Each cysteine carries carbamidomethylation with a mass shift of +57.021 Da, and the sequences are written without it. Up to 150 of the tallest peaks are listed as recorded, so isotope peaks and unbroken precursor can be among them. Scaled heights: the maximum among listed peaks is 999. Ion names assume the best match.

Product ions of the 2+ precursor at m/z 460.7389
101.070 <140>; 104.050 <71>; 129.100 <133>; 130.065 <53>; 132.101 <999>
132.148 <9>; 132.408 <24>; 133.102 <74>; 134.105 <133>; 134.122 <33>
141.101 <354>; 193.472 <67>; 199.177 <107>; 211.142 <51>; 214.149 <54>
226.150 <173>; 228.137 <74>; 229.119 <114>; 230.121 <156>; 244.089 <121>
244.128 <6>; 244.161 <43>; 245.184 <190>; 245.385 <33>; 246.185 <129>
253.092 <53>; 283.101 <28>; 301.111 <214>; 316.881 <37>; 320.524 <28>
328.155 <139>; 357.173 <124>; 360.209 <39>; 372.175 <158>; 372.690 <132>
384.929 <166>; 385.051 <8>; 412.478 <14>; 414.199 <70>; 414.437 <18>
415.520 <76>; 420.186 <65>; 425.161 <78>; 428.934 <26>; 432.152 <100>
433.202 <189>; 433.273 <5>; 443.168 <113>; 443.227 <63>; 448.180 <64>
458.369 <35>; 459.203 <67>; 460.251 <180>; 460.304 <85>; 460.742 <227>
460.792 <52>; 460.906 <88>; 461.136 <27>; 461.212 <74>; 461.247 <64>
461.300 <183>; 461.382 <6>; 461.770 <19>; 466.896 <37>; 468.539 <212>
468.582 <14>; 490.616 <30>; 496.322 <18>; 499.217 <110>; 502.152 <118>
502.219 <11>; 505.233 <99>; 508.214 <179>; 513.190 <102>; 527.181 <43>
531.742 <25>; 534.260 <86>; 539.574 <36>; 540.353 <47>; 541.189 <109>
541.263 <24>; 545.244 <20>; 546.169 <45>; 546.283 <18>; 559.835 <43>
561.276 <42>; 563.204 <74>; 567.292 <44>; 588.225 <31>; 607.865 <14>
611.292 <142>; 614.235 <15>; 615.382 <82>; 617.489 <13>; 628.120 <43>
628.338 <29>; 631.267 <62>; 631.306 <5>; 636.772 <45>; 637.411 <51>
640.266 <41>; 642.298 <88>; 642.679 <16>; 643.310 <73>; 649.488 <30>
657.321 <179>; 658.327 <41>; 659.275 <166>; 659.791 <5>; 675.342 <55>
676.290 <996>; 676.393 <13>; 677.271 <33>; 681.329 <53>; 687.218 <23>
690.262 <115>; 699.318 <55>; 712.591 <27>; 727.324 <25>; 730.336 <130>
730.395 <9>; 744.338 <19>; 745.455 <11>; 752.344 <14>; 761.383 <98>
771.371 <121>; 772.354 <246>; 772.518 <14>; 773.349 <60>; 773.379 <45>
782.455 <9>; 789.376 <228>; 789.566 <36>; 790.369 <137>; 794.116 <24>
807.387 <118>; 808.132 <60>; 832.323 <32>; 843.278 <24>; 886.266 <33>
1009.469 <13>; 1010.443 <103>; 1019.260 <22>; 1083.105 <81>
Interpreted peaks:
y1: 132.10
y1 M+1: 133.10
b2: 228.14
y2: 245.18
int(NEG-18): 283.10
int(NEG): 301.11
b3: 357.17
y3: 360.21
b4: 414.20
int(NEGF): 448.18
y5-18: 546.28
b5: 561.28
b6-17: 659.28
y6-18: 675.34
b6: 676.29
a7: 761.38
b7-18: 771.37
b7-17: 772.35
b7: 789.38
y7-17: 790.37
y7: 807.39
Putative IDs:
* INEGFDLL (0.99)
Modifications: none | Error: -2.0 ppm | Matched intensity: 33% | Bonds covered: 7 of 7 | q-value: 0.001 | Observed mass: 919.463 Da | Cleavage: one end was not made by the enzyme | Order not shown by the fragments: none

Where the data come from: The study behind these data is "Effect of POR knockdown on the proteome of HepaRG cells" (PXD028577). The sample was taken from Homo sapiens. Sample details: strain: HepaRG; material: differentiated HepaRG cells. The digesting enzyme was trypsin. MS instrument: 6550 iFunnel Q-TOF LC/MS.